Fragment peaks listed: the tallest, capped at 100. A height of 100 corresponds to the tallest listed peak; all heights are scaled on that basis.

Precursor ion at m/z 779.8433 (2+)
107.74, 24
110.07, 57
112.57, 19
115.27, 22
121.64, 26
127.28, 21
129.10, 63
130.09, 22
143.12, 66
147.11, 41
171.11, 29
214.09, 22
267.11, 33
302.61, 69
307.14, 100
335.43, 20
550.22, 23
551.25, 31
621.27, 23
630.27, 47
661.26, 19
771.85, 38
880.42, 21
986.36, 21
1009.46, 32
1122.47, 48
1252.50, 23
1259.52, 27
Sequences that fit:
1. AVEHNTLDENEC[Carbamidomethyl]K (firm, 99%)
Modifications: carbamidomethylation on C12
Formula: C62H99N19O26S
Mass error: -0.6 ppm
Cleavages seen: 8 of 12
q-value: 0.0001
From protein: Succinate dehydrogenase [ubiquinone] flavoprotein subunit, mitochondrial (ASPBRDRAFT_71746, A0A1L9UVK9)
Protein's organism: Aspergillus brasiliensis
Neutral mass: 1557.672 Da
Order taken from the database: A1-V2, T6-D8, N10-E11
Labelled peaks: 147.11 -> y1, 307.14 -> y2, 550.22 -> y4, 1122.47 -> y9, 1259.52 -> y10, 630.27 -> y10^2, 171.11 -> b2, 551.25 -> b5, 880.42 -> b8, 1009.46 -> b9, 129.10 -> y1-H2O, 130.09 -> y1-NH3, 661.26 -> y5-H2O, 621.27 -> y10-H2O^2, 143.12 -> a2, 267.11 -> int. EH, 110.07 -> H immonium

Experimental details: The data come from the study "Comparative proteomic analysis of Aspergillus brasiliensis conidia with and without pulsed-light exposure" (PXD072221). Organism of origin: Aspergillus brasiliensis CBS 101740. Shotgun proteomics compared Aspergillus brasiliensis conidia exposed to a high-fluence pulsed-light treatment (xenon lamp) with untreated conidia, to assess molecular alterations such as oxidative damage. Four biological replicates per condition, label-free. Peptides were produced with trypsin as the protease. Recorded on Q Exactive HF.